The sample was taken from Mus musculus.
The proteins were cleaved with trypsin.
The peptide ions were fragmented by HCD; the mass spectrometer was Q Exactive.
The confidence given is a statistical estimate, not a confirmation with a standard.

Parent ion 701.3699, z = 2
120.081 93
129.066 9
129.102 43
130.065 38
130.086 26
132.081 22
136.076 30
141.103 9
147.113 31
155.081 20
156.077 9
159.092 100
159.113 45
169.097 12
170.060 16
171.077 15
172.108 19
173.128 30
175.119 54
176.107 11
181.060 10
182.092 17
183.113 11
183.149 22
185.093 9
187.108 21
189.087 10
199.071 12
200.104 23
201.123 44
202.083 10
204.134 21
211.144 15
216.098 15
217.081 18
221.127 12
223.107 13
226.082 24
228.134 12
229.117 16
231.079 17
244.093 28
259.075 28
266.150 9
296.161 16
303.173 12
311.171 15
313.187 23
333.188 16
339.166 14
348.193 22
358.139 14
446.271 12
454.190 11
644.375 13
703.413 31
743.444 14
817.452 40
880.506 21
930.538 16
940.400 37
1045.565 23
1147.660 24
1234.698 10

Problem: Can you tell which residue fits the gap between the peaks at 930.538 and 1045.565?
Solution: The match is aspartate (D): gap 115.027, residue mass 115.027.

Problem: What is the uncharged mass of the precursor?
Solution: Neutral mass = 2 × (m/z − 1.00728) = 1400.725 Da.

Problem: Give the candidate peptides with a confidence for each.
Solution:
  ENLDLNGSILSAR	0.99

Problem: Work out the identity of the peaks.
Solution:
y1 +R: 175.119
y3 +SA: 333.188
y4 +L: 446.271
y7 +GSI: 703.413
y8 +N: 817.452
y9 +L: 930.538
y10 +D: 1045.565
b2 +EN: 244.093
b2-H2O: 226.082
b3-H2O: 339.166
b4-H2O: 454.190
a2: 216.098

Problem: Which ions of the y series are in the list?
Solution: y1, y3, y4, y7, y8, y9 and y10.